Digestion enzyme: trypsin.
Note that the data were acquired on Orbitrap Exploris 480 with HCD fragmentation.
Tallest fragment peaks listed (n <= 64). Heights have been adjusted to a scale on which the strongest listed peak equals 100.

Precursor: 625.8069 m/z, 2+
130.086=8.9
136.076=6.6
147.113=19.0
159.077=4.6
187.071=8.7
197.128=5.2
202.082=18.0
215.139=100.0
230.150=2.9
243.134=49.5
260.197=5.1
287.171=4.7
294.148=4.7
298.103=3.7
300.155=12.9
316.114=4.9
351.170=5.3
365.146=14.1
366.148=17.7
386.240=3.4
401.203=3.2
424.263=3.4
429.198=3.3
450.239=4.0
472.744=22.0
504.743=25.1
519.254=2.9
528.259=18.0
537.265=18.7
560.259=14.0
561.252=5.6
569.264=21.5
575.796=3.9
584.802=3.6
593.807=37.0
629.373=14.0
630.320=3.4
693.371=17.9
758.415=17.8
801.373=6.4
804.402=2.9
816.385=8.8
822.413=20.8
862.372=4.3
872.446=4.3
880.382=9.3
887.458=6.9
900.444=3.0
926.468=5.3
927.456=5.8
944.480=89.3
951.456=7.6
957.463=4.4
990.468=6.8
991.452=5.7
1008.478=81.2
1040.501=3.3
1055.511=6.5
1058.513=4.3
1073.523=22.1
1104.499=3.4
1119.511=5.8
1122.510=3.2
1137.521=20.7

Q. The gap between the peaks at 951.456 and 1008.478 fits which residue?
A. The observed gap, 57.022, agrees with the residue mass of glycine (G), 57.021.

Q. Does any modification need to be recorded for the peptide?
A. Yep: oxidation on M10.

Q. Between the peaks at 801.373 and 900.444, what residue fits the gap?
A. With a residue mass of 99.068, valine (V) matches the gap of 99.071.

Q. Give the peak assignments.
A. 147.113 (y1 +K); 294.148 (y2 +M[Oxidation]); 351.170 (y3 +G); 450.239 (y4 +V); 693.371 (y6 +SR); 822.413 (y7 +E); 951.456 (y8 +E); 1008.478 (y9 +G); 504.743 (y9^2); 1137.521 (y10 +E); 569.264 (y10^2); 243.134 (b2 +LE); 300.155 (b3 +G); 429.198 (b4 +E); 801.373 (b7 +ESR); 900.444 (b8 +V); 957.463 (b9 +G); 1104.499 (b10 +M[Oxidation]); 130.086 (y1-NH3); 230.150 (y2-CH4SO); 287.171 (y3-CH4SO); 386.240 (y4-CH4SO); 629.373 (y6-CH4SO); 758.415 (y7-CH4SO); 804.402 (y7-H2O); 887.458 (y8-CH4SO); 944.480 (y9-CH4SO); 990.468 (y9-H2O); 991.452 (y9-NH3); 472.744 (y9-CH4SO^2); 1073.523 (y10-CH4SO); 1119.511 (y10-H2O); 537.265 (y10-CH4SO^2); 560.259 (y10-H2O^2); 1040.501 (b10-CH4SO); 215.139 (a2); 401.203 (a4); 872.446 (a8); 593.807 (precursor-CH4SO^2); 159.077 (internal EG-CO); 187.071 (internal EG); 298.103 (internal EGE-H2O); 316.114 (internal EGE)

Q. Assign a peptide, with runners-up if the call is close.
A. LEGEESRVGM[Oxidation]K
Match confidence: near certain
Other contenders: none